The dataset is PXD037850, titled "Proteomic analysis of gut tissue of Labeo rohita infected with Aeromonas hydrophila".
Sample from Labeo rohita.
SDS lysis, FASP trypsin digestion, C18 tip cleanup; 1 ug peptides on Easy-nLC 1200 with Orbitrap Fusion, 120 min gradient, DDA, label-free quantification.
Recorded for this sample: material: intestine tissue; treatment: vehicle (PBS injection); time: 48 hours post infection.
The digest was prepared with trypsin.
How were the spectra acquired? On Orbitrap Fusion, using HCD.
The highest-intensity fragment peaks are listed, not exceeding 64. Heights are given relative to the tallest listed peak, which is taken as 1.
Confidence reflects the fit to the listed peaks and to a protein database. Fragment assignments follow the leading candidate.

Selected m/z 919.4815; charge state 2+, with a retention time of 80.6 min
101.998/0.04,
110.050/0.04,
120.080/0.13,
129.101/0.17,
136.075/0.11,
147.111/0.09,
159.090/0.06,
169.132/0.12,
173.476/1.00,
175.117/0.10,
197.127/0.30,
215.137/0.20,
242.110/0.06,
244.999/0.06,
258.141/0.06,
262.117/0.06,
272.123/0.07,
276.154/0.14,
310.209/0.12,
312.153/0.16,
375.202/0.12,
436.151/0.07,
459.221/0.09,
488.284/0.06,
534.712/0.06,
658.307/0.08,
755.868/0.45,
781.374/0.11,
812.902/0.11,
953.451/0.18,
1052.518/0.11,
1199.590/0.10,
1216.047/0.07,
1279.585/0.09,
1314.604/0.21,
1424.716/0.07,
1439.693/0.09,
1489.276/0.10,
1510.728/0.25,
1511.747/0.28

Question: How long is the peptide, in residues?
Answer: It contains 16 residues.

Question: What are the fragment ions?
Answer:
imm F 120.08
y1-H2O+ 129.10
y1+ 147.11
b2-H2O+ 197.13
b2+ 215.14
y2-H2O+ 258.14
y2+ 276.15
b3-H2O+ 310.21
int PVD 312.15
int PVDF 459.22
y13++ 755.87
y6+ 781.37
y8+ 953.45
y9+ 1052.52
y10+ 1199.59
y11+ 1314.60
y13+ 1510.73

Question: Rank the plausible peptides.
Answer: ITLPVDFVTADKFDEK [secure]

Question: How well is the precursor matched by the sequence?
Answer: Expected m/z 919.4827; deviation -1.4 ppm.

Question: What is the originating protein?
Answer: Phosphoglycerate kinase (ROHU_030517, A0A498LZY5), residues 280 to 295 (not unique: other genes encoding it, 1).